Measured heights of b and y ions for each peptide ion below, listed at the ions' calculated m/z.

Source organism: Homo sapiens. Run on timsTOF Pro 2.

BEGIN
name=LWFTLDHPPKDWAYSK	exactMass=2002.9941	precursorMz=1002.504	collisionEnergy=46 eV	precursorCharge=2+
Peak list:
397.208; 54% (y3)
468.245; 98% (y4)
654.325; 34% (y5)
913.457; 58% (b7)
994.499; 100% (y8)
1091.552; 30% (y9)
1607.801; 52% (b13)
END

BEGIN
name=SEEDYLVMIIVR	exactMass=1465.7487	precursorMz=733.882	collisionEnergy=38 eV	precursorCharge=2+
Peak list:
346.124; 64% (b3)
624.215; 72% (b5)
631.396; 88% (y5)
730.464; 75% (y6)
737.299; 57% (b6)
836.367; 100% (b7)
843.548; 37% (y7)
1006.612; 62% (y8)
1121.639; 33% (y9)
END

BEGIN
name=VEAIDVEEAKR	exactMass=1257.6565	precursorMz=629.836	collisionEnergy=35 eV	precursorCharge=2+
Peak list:
300.155; 41% (b3)
374.251; 44% (y3)
503.294; 40% (y4)
528.266; 28% (b5)
632.336; 56% (y5)
731.405; 100% (y6)
846.432; 46% (y7)
959.516; 34% (y8)
1030.553; 87% (y9)
1159.595; 3% (y10)
END

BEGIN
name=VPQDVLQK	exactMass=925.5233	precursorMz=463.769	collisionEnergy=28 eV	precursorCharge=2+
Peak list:
325.187; 53% (b3)
388.255; 51% (y3)
440.214; 64% (b4)
487.324; 48% (y4)
539.282; 46% (b5)
602.351; 34% (y5)
652.366; 80% (b6)
730.409; 66% (y6)
780.425; 40% (b7)
827.462; 100% (y7)
END

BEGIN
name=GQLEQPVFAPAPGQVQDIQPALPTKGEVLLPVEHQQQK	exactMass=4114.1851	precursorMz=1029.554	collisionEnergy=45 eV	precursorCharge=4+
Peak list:
497.259; 100% (y8 2+)
556.273; 47% (b5)
653.325; 47% (b6)
752.394; 89% (b7)
797.390; 3% (y6)
899.462; 38% (b8)
970.499; 35% (b9)
993.511; 42% (y8)
1056.594; 39% (y19 2+)
1120.624; 28% (y20 2+)
1138.589; 28% (b11)
1177.166; 35% (y21 2+)
1399.230; 22% (b27 2+)
1448.764; 45% (b28 2+)
1489.309; 31% (y27 2+)
END

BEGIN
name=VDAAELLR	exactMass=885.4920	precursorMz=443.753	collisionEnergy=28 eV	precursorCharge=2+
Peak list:
288.203; 100% (y2)
530.330; 59% (y4)
601.367; 63% (y5)
672.404; 75% (y6)
787.431; 58% (y7)
END

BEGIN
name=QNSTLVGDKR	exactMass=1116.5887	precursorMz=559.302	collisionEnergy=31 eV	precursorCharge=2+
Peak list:
303.214; 100% (y2)
475.262; 99% (y4)
687.415; 66% (y6)
788.462; 48% (y7)
989.537; 84% (y9)
END

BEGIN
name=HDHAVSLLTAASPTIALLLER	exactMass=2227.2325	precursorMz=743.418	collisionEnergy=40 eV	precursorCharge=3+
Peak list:
380.690; 79% (b7 2+)
437.233; 70% (b8 2+)
487.756; 100% (b9 2+)
523.275; 52% (b10 2+)
556.837; 89% (y10 2+)
643.414; 83% (y5)
714.451; 49% (y6)
760.374; 41% (b7)
1025.635; 85% (y9)
1045.542; 41% (b10)
END

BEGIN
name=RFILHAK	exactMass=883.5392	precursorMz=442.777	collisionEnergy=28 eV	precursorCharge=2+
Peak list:
355.209; 54% (y3)
417.261; 61% (b3)
530.345; 100% (b4)
581.377; 39% (y5)
667.404; 50% (b5)
728.445; 51% (y6)
738.441; 59% (b6)
END

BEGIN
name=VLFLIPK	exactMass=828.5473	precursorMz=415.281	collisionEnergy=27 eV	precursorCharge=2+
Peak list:
244.166; 56% (y2)
357.250; 53% (y3)
360.228; 38% (b3)
470.334; 100% (y4)
473.312; 50% (b4)
617.402; 59% (y5)
730.486; 21% (y6)
END

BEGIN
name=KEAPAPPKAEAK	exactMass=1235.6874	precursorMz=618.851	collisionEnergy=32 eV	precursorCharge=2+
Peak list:
497.272; 50% (b5)
594.325; 70% (b6)
740.430; 100% (y7)
908.520; 69% (y9)
1019.552; 66% (b10)
1108.600; 63% (y11)
END

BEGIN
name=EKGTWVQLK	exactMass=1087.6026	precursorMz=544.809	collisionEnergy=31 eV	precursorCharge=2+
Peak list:
258.145; 35% (b2)
260.197; 48% (y2)
315.166; 61% (b3)
388.255; 59% (y3)
487.324; 50% (y4)
602.293; 33% (b5)
673.403; 25% (y5)
701.362; 23% (b6)
774.451; 47% (y6)
829.420; 45% (b7)
831.472; 100% (y7)
942.504; 17% (b8)
959.567; 24% (y8)
END